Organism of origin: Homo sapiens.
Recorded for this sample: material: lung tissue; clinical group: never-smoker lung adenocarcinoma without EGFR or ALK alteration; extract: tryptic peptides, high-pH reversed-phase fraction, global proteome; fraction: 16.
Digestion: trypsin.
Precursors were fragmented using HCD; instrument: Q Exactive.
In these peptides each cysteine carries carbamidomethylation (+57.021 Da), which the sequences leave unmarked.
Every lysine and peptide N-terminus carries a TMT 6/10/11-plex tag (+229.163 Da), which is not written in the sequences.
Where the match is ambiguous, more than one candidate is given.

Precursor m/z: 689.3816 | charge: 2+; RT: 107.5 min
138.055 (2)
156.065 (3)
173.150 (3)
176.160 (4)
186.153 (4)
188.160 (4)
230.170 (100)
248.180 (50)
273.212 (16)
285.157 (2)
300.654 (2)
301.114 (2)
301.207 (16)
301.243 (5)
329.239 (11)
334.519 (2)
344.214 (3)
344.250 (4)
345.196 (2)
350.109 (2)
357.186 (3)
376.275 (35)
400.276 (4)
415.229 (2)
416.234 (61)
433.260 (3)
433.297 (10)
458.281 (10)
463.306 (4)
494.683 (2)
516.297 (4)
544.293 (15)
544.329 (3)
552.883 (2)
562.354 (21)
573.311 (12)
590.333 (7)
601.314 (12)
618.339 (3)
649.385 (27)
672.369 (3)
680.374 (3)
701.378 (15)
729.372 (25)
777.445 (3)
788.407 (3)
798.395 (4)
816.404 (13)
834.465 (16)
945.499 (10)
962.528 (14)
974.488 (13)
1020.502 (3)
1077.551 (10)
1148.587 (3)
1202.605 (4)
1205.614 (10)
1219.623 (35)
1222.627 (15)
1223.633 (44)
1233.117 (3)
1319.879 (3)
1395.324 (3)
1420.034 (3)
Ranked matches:
* ADQGQSWK 99%
Mods: only the fixed ones; Formula: C55[13C]8H98N14[15N]2O18; Precursor mass error: +2.3 ppm; Backbone bonds with an ion: 7 of 7; Protein match: Glutathione S-transferase P (GSTP1, P09211); Protein positions: 23-30; Protein's organism: Homo sapiens; Observed mass: 1376.749 Da; Cleavage: one end was not made by the enzyme
Marked peaks: 230.170 [intact tag], 273.212 [a1], 301.114 [DQG internal], 301.207 [b1], 376.275 [y1], 416.234 [b2], 516.297 [a3], 544.293 [b3], 562.354 [y2], 601.314 [b4], 649.385 [y3], 680.374 [p-H2O(2+)], 701.378 [a5], 729.372 [b5], 777.445 [y4], 788.407 [a6], 798.395 [b6-H2O], 816.404 [b6], 834.465 [y5], 945.499 [y6-NH3], 962.528 [y6], 1077.551 [y7]